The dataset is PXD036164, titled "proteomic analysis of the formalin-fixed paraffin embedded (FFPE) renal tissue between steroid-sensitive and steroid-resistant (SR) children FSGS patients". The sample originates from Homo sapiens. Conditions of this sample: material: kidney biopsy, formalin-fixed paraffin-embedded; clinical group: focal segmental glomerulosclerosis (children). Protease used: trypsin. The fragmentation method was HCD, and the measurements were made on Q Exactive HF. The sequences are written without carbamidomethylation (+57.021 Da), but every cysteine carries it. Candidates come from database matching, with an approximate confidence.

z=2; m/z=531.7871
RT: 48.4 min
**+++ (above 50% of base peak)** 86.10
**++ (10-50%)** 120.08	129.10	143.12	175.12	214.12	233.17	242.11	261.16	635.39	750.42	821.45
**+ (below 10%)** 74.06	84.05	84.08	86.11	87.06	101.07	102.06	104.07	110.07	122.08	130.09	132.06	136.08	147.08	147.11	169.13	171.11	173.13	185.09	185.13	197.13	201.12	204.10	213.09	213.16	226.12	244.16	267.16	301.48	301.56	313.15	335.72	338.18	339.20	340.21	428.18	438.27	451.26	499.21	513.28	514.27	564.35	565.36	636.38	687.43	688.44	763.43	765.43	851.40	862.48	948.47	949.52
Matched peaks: 175.12 y1 +R; 338.18 y2 +Y; 451.26 y3 +L; 564.35 y4 +L; 635.39 y5 +A; 750.42 y6 +D; 821.45 y7 +A; 242.11 b3 +[+27.9949]-GGV; 313.15 b4 +A; 428.18 b5 +D; 499.21 b6 +A; 214.12 a3; 143.12 int VA-CO; 171.11 int VA; 86.10 imm. L/I; 136.08 imm. Y
First choice: [+27.9949]-GGVADALLYR [highly likely]
Modified residues: formylation on the N-terminus
Molecular formula: C47H75N13O15
Precursor mass error: +8.5 ppm
Bonds covered: 7 of 9
Organism: Homo sapiens
Order taken from the database: G1-V3